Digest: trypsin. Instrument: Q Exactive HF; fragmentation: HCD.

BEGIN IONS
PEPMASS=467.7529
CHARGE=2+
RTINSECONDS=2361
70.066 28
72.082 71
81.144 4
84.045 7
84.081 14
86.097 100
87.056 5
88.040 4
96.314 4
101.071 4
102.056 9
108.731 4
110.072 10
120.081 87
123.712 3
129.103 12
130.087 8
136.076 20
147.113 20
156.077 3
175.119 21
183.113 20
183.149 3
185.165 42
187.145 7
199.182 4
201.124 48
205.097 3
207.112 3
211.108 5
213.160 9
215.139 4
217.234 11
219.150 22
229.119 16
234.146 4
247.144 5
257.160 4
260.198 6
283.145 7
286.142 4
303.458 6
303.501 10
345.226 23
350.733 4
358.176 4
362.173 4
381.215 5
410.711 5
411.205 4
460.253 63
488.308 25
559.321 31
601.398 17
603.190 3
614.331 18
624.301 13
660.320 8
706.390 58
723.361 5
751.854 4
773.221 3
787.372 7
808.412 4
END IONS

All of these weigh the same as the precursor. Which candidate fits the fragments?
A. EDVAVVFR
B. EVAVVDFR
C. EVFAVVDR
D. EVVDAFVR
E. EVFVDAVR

Option E.

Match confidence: high, 99%
Fragment annotation:
- Imm-F, 120.081
- Imm-V, 72.082
- y4, 460.253
- y6, 706.390
- a2, 201.124
- y5, 559.321
- y3, 345.226
- internal VF-CO, 219.150
- y1, 175.119
- b2, 229.119
- a1, 102.056
- Imm-E-H2O, 84.045
- internal VF, 247.144
- b2-H2O, 211.108
- internal VDA, 286.142
- y2-NH3, 257.160
- internal FVD, 362.173
- b3-H2O, 358.176
- Imm-D, 88.040